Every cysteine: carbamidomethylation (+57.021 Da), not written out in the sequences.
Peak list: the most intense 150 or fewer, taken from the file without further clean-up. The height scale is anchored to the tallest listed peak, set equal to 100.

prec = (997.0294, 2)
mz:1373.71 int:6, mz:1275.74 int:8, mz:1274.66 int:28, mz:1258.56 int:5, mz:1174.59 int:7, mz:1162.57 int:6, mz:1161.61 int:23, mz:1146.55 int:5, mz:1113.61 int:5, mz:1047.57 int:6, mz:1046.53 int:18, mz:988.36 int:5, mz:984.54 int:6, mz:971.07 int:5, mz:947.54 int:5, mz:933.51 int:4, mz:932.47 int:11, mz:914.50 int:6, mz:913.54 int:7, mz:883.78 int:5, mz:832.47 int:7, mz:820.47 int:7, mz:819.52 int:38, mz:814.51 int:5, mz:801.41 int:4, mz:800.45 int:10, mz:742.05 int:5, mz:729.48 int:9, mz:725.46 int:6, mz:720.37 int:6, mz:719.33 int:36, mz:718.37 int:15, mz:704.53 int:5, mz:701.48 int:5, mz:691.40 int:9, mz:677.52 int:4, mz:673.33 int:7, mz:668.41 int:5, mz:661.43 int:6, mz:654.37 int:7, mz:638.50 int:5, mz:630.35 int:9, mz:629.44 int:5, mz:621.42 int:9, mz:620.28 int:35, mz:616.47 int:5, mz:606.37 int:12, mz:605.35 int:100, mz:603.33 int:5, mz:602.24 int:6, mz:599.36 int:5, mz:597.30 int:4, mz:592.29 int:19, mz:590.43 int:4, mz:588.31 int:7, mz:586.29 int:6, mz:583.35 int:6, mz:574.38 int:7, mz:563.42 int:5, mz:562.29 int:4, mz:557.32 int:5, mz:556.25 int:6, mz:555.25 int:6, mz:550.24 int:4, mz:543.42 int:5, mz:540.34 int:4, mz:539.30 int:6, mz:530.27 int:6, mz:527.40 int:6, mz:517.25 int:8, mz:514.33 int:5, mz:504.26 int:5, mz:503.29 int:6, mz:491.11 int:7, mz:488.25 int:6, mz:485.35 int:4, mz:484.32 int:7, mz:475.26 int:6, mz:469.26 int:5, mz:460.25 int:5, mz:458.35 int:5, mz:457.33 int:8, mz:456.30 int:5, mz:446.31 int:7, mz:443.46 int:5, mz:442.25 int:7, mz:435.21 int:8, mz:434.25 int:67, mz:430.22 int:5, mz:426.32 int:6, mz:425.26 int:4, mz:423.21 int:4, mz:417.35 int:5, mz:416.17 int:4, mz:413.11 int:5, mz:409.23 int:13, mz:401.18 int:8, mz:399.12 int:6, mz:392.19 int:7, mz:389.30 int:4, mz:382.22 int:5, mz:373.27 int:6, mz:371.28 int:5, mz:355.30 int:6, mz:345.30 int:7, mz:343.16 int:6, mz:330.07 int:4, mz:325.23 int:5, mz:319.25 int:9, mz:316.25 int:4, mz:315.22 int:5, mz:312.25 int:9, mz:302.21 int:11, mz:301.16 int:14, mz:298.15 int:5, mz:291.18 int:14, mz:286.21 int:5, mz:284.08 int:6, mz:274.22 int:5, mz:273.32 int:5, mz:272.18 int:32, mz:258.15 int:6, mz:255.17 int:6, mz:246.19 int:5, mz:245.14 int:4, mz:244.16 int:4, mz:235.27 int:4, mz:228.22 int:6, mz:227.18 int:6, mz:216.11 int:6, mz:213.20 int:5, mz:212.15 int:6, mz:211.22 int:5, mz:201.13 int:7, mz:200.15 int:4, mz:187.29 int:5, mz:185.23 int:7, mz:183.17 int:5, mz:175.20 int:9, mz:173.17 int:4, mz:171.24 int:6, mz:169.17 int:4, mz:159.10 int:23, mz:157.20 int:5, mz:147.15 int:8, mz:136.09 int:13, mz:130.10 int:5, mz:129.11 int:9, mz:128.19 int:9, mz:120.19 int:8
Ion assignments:
175.20  y1
272.18  y2
409.23  y3
605.35  y5
718.37  y6
819.52  y7
932.47  y8
1046.53  y9
1161.61  y10
1274.66  y11
1373.71  y12
319.25  b2
434.25  b3
620.28  b4
719.33  b5
832.47  b6
947.54  b7
1174.59  b9
255.17  y2-17
392.19  y3-17
588.31  y5-17
301.16  b2-18
416.17  b3-18
602.24  b4-18
814.51  b6-18
1258.56  b10-17
128.19  a1
291.18  a2
592.29  a4
691.40  a5
136.09  Imm-Y
159.10  Imm-W
435.21  b3 13C
606.37  y5 13C
621.42  b4 13C
720.37  b5 13C
820.47  y7 13C
933.51  y8 13C
1047.57  y9 13C
1162.57  y10 13C
Top candidate: (+42.01)-LYDWVLDNITIPVHPR [strong, 85%]; or something else [very weak, 15%]
Theoretical neutral mass: 1992.0469 Da
Matched intensity: 51%
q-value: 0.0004
Measured neutral mass: 1992.044 Da
Order not fixed by the main ion series: L1-Y2, P12-V13

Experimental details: The sample: organism: Salmonella enterica serovar Typhimurium; material: cells; medium: M9CA medium with glucose. Digestion enzyme: trypsin. Instrument of acquisition: Orbitrap Fusion Lumos. Expect fragment mass errors of up to 0.5 m/z.